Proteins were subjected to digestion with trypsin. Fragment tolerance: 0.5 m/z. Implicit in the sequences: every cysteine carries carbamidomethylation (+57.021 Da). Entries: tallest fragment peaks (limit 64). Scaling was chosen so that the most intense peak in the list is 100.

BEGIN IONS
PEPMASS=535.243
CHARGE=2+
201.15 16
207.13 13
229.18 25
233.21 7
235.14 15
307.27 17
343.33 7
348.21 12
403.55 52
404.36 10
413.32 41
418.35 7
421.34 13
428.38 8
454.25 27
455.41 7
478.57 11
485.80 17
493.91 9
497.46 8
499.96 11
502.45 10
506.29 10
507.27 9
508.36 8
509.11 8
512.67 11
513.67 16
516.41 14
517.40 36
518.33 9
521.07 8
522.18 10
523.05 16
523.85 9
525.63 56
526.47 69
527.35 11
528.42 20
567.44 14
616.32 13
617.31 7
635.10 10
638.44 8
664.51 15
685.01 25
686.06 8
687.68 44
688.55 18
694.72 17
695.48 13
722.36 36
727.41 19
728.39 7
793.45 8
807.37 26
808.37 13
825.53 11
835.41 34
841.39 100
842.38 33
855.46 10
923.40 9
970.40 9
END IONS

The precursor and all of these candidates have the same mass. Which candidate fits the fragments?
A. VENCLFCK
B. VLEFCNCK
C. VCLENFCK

A, i.e. VENCLFCK. b and y ions matched in the spectrum: 12 for A, 6 for B and 7 for C.

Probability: 99%
What each peak is:
a2+ 201.15
b2+ 229.18
y2+ 307.27
b3+ 343.33
y6++ 421.34
y3+ 454.25
y3+ 13C 455.41
y7++ 485.80
parent-H2O++ 526.47
y4+ 567.44
b5+ 616.32
y5+ 727.41
y5+ 13C 728.39
y6+ 841.39
y6+ 13C 842.38
b7+ 923.40
y7+ 970.40